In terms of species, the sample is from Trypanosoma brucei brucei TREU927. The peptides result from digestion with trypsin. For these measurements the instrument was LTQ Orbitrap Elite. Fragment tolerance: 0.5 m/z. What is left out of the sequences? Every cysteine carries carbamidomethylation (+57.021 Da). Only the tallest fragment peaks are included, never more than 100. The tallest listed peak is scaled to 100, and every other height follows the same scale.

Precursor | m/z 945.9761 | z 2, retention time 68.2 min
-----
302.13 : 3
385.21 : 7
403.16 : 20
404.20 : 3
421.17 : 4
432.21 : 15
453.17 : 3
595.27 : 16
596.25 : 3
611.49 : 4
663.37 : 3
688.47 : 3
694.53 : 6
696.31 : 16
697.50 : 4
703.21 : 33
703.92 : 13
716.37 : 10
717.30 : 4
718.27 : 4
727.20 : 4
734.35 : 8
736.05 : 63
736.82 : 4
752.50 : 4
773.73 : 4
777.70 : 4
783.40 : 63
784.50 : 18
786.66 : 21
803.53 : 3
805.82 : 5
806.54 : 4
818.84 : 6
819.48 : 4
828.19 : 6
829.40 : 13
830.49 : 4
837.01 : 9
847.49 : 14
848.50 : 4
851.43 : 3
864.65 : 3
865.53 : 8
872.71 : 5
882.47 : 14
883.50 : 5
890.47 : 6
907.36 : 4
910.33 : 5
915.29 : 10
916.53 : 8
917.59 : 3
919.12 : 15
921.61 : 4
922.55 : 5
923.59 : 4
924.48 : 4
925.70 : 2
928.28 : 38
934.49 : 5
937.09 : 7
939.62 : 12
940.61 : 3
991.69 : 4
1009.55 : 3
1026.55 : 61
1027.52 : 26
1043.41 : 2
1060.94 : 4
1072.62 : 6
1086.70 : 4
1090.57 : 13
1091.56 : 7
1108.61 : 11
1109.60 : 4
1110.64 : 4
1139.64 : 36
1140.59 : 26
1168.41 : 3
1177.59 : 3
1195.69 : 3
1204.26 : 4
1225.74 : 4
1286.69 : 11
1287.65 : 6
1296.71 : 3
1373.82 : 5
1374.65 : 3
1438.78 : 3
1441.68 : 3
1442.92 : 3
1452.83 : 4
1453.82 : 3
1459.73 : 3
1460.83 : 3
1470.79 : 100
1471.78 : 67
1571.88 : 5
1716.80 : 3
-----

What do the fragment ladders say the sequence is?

Precursor m/z 945.9761, charge 2+, neutral mass 1889.938 Da.

y series, reading in from the C-terminus, initial value water plus a proton (19.018):
y? 432.21: +413.19 = an unread stretch
y? 595.27: +163.06 = Y
y? 696.31: +101.04 = T
y? 783.40: +87.09 = S
y? 882.47: +99.07 = V
y? 939.62: +57.15 = G
y? 1026.55: +86.93 = S
y? 1139.64: +113.09 = L/I
y? 1286.69: +147.05 = F
y? 1373.82: +87.13 = S
y? 1470.79: +96.97 = P
y? 1571.88: +101.09 = T
Mass difference, last y ion to MH+: 319.06 = a gap, perhaps R + Y

b series, N-terminal end first, starting from the mass of a proton (1.007):
b? 421.17: +420.16 = an unread stretch
b? 752.50: +331.33 = an unread stretch
b? 1108.61: +356.11 = an unread stretch
b? 1195.69: +87.08 = S
b? 1296.71: +101.02 = T
b? 1459.73: +163.02 = Y
b? 1716.80: +257.07 = a gap, perhaps A + W, or C(+57.02) + P, or E + K/Q, or R + T
From the final b ion to the full peptide (MH+, water subtracted): 156.13 = R

Combined: <gap 319.06>TPSFLSGVSTY<gap 257.07>R. These steps give only the mass of each gap. I and L are not distinguished.

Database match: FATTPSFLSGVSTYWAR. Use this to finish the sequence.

The gap of 319.06 is FAT, calculated 319.153.
The gap of 257.07 is WA, calculated 257.116.
The whole peptide comes to 1889.931 Da, against 1889.938 measured.

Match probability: 99%
Interpreted peaks: y13 (1470.79), y13 isotope (1471.78), y6 (783.40), y13 2+ (736.05), y9 (1026.55), y10 (1139.64), y9 isotope (1027.52), y10 isotope (1140.59), y14 2+ (786.66), b4-H2O (403.16), y6 isotope (784.50), y4 (595.27), y5 (696.31), y3 (432.21), y7 (882.47), b8-H2O (847.49), b11-H2O (1090.57), y8 (939.62), b11 (1108.61), y11 (1286.69), y15 2+ (837.01), b7-H2O (734.35), b11-H2O isotope (1091.56), precursor-H2O 2+ (937.09), y11 isotope (1287.65), y8-NH3 (922.55), y12 (1373.82), y14 (1571.88), b9-H2O (934.49), y7 isotope (883.50), b11 isotope (1109.60), b8-H2O isotope (848.50), b7 (752.50), b4 (421.17), y5 isotope (697.50), y13-H2O (1452.83), b12-H2O (1177.59), b14 isotope (1460.83), b14 (1459.73), b12 (1195.69), y12 isotope (1374.65), b3-H2O (302.13), b13 (1296.71), b16 (1716.80), b14-H2O (1441.68), y4 isotope (596.25), y8 isotope (940.61)